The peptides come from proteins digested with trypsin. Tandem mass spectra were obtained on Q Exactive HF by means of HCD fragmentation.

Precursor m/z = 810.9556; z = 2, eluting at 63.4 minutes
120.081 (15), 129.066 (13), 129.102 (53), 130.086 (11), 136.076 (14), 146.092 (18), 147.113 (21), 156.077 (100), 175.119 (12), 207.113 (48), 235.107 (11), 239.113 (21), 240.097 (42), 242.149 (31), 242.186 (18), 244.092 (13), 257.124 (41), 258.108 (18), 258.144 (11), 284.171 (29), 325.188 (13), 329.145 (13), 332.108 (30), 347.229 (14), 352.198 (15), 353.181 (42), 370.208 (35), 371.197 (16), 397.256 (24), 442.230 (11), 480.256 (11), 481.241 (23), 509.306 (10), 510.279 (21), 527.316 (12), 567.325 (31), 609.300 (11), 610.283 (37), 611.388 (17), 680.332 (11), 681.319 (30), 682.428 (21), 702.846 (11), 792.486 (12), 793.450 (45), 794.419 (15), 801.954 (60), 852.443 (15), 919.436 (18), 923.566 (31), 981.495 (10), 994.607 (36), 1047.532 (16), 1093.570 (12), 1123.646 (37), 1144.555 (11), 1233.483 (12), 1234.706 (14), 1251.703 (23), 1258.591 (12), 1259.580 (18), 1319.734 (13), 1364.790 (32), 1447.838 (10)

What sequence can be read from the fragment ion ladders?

The neutral mass is 1619.897 Da for the 2+ precursor at m/z 810.9556.

y series, read from the C-terminus, beginning at water plus a proton (19.018):
y1 156.077: +137.059 = H
y2 284.171: +128.094 = K
y3 397.256: +113.085 = L/I
y5 611.388: +214.132 = tentatively L/I + T, order unknown
y6 682.428: +71.040 = A
y8 923.566: +241.138 = tentatively L/I + Q, order unknown
y9 994.607: +71.041 = A
y10 1123.646: +129.039 = E
y11 1251.703: +128.057 = Q
y12 1364.790: +113.087 = L/I
How far from the last y ion to MH+? 256.11 = a mass that would fit Q + Q

From a start of one proton (1.007), the b ions read from the N-terminal end:
b2 257.124: +256.117 = a mass that would fit Q + Q
b3 370.208: +113.084 = L/I

The steps fix (256.117 Da)LQEA(241.138 Da)A(214.132 Da)LKH, where a mass stands for residues that they leave open. Leu and Ile weigh the same, so both are written L.

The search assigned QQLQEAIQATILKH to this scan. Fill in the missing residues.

- QQ: calculated 256.117, observed 256.117
- IQ: calculated 241.143, observed 241.138
- TI: calculated 214.132, observed 214.132
Total: 1619.900 Da calculated, 1619.897 Da from the precursor.

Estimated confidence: 0.99
Assignments:
156.077: y1 +H
284.171: y2 +K
397.256: y3 +L
611.388: y5 +TI
682.428: y6 +A
923.566: y8 +IQ
994.607: y9 +A
1123.646: y10 +E
1251.703: y11 +Q
1364.790: y12 +L
257.124: b2 +QQ
370.208: b3 +L
793.450: y7-NH3
239.113: b2-H2O
240.097: b2-NH3
352.198: b3-H2O
353.181: b3-NH3
480.256: b4-H2O
481.241: b4-NH3
609.300: b5-H2O
610.283: b5-NH3
680.332: b6-H2O
681.319: b6-NH3
1093.570: b10-H2O
1319.734: b12-H2O
1447.838: b13-H2O
801.954: precursor-H2O 2+
242.149: QL internal
242.186: LK internal
258.108: QE internal
329.145: QEA internal
442.230: LQEA internal